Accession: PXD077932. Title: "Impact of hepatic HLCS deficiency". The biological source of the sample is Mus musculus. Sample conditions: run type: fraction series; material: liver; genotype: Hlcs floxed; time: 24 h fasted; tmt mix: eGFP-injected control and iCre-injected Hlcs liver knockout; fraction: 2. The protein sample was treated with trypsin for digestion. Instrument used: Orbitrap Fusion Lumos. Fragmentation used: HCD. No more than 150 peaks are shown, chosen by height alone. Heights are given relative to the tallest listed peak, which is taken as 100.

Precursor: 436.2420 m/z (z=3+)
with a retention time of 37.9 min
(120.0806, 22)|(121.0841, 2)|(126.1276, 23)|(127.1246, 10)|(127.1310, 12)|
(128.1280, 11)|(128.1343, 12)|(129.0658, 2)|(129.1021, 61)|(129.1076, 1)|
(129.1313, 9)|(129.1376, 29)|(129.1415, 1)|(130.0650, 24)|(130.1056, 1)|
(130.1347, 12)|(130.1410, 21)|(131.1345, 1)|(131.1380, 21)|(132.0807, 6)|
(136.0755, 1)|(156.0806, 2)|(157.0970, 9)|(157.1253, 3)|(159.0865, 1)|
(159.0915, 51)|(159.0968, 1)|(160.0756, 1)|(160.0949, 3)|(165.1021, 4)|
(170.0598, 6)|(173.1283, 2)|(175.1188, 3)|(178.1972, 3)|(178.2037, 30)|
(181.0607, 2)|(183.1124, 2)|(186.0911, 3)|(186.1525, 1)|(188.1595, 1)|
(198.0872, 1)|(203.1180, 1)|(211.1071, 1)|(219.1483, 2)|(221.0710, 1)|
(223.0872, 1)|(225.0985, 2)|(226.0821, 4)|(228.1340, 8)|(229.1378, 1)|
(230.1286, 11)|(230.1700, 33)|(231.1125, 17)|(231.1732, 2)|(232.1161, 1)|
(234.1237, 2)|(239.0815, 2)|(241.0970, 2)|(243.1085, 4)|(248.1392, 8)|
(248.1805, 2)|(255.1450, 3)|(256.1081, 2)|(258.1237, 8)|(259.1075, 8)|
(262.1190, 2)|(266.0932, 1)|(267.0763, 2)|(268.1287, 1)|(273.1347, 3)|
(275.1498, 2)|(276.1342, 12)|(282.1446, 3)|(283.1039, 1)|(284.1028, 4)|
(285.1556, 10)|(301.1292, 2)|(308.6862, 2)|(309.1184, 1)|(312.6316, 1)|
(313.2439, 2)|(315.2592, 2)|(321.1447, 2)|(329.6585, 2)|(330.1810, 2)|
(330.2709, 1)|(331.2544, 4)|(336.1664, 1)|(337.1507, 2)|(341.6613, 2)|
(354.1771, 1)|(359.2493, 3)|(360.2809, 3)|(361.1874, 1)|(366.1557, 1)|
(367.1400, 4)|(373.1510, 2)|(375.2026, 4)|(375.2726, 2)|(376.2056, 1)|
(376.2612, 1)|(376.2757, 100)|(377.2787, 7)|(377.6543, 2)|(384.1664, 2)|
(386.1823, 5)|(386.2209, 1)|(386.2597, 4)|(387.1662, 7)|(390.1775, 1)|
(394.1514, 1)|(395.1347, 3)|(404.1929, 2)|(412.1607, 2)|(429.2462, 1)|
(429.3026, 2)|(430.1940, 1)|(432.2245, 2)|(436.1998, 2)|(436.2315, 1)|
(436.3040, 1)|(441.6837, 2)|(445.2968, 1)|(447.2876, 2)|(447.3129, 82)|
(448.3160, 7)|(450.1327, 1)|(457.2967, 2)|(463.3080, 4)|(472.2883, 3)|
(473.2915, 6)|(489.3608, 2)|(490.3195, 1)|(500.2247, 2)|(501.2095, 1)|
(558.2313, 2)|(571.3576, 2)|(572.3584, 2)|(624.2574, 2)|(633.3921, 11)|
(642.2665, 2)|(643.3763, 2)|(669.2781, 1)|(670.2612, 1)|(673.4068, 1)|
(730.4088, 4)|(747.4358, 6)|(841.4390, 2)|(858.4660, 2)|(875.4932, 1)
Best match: GVQFQNWAK[+229.1629] 99%
Calculated mass: 1305.7033 Da | Explained intensity: 63% | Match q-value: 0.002 | From protein: L-gulonolactone oxidase (Gulo, P58710) | Protein's organism: Mus musculus | Stretches of unproven order: G1-V2
Interpreted peaks:
| m/z | ion |
|---|---|
| 376.2757 | y1 |
| 447.3129 | y2 |
| 633.3921 | y3 |
| 747.4358 | y4 |
| 875.4932 | y5 |
| 157.0970 | b2 |
| 285.1556 | b3 |
| 432.2245 | b4 |
| 359.2493 | y1-NH3 |
| 429.3026 | y2-H2O |
| 308.6862 | y3-NH3++ |
| 730.4088 | y4-NH3 |
| 858.4660 | y5-NH3 |
| 268.1287 | b3-NH3 |
| 228.1340 | internal VQ |
| 230.1286 | internal WA-CO |
| 243.1085 | internal QN |
| 248.1392 | internal QF-CO |
| 258.1237 | internal WA |
| 273.1347 | internal NW-CO |
| 276.1342 | internal QF |
| 301.1292 | internal NW |
| 375.2026 | internal VQF |
| 390.1775 | internal FQN |
| 404.1929 | internal QFQ |
| 500.2247 | internal QNWA |
| 120.0806 | imm. F |
| 159.0915 | imm. W |
| 230.1700 | whole tag |
| 126.1276 | reporter ion |
| 127.1246 | reporter ion |
| 127.1310 | reporter ion |
| 128.1280 | reporter ion |
| 128.1343 | reporter ion |
| 129.1313 | reporter ion |
| 129.1376 | reporter ion |
| 129.1415 | reporter ion |
| 130.1347 | reporter ion |
| 130.1410 | reporter ion |
| 131.1345 | reporter ion |
| 131.1380 | reporter ion |
| 121.0841 | imm. F iso1 |
| 160.0949 | imm. W iso1 |
| 229.1378 | internal VQ iso1 |
| 231.1732 | whole tag iso1 |
| 376.2056 | internal VQF iso1 |
| 377.2787 | y1 iso1 |
| 448.3160 | y2 iso1 |